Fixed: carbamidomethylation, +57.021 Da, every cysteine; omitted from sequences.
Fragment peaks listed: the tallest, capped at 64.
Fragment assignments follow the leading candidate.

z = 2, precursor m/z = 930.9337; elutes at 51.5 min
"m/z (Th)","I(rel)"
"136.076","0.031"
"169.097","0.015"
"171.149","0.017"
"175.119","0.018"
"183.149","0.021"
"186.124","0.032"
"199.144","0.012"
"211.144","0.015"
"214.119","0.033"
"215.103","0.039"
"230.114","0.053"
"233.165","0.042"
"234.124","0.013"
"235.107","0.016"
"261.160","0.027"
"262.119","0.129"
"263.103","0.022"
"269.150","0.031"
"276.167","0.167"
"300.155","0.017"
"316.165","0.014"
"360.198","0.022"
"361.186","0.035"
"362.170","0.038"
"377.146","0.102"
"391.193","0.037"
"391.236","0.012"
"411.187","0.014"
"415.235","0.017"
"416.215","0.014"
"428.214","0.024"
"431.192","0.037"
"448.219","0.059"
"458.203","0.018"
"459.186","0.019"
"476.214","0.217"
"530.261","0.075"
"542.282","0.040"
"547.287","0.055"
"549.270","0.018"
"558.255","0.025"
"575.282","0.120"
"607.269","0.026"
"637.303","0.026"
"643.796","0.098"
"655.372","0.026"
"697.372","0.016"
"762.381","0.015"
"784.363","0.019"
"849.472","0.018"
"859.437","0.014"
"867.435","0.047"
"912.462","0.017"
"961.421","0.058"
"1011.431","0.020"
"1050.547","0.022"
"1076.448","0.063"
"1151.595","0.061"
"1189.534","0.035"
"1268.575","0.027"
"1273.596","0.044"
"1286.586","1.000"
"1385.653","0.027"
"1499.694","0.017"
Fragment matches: 175.119 [y_1], 183.149 [int PL-CO], 186.124 [int NV-CO], 211.144 [int PL], 214.119 [int NV], 215.103 [b_2], 234.124 [int FN-CO], 235.107 [int DF-CO], 262.119 [int FN], 263.103 [int DF], 276.167 [y_2], 361.186 [int FNV], 362.170 [b_3], 377.146 [int DFN], 391.193 [y_3], 448.219 [a_4], 458.203 [b_4-H2O], 459.186 [b_4-NH3], 476.214 [b_4], 547.287 [a_5], 558.255 [b_5-NH3], 575.282 [b_5], 607.269 [y_5], 643.796 [y_12^2+], 961.421 [y_9], 1076.448 [y_10], 1189.534 [y_11], 1268.575 [y_12-H2O], 1286.586 [y_12], 1385.653 [y_13], 1499.694 [y_14]
Proposed peptide: VDFNVPLDN[Ammonia-loss]GSITDDTR [fair]
Neutral mass: 1859.853 Da

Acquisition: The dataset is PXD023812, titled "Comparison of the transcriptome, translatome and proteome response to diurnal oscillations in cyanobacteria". The biological source of the sample is Synechocystis sp. PCC 6803 substr. GT-I. Sample details: strain: PCC 6803 substrain GT-I; material: cells; medium: BG-11; setting: turbidostat photobioreactor, artificial day-night light regime, 7% CO2. Protease used: trypsin. Spectra were recorded on Q Exactive HF using HCD fragmentation.